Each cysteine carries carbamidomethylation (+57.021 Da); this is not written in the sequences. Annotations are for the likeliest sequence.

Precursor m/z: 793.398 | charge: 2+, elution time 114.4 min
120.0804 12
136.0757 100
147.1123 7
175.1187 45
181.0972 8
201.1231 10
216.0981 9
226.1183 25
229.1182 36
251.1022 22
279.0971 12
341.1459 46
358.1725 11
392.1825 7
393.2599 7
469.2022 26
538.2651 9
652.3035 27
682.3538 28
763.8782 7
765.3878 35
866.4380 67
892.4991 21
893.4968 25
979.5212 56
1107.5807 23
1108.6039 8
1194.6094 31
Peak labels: 120.0804 -> Imm-F | 136.0757 -> Imm-Y | 175.1187 -> y1 | 201.1231 -> a2 | 216.0981 -> internal SQ | 229.1182 -> b2 | 251.1022 -> internal YS | 279.0971 -> internal DY | 392.1825 -> b3 | 538.2651 -> y4 | 652.3035 -> y5 | 765.3878 -> y6 | 866.4380 -> y7 | 979.5212 -> y8 | 1107.5807 -> y9 | 1194.6094 -> y10
Sequences that fit:
1) IDYSQLTLNTFDR, 0.99
Molecular formula: C70H108N18O24; Calculated monoisotopic mass: 1584.7784 Da; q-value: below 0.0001; Source protein: BAI1-associated protein 3 (CELE_F54G2.1, Q400L7); Position in protein: 687-699; Protein's organism: Caenorhabditis elegans; Observed mass: 1584.781 Da; Order taken from the database: I1-D2, T10-D12

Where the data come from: Taxonomy: Caenorhabditis elegans. The sample: material: whole animals, neuronal proteins labelled by TurboID; genotype: pan-neuronal pkc-1(A160E) gain of function; pan-neuronal TurboID; time: young adult; extract: streptavidin-enriched proteins, total peptides. Protease: trypsin. Which instrument and fragmentation? Q Exactive HF and HCD.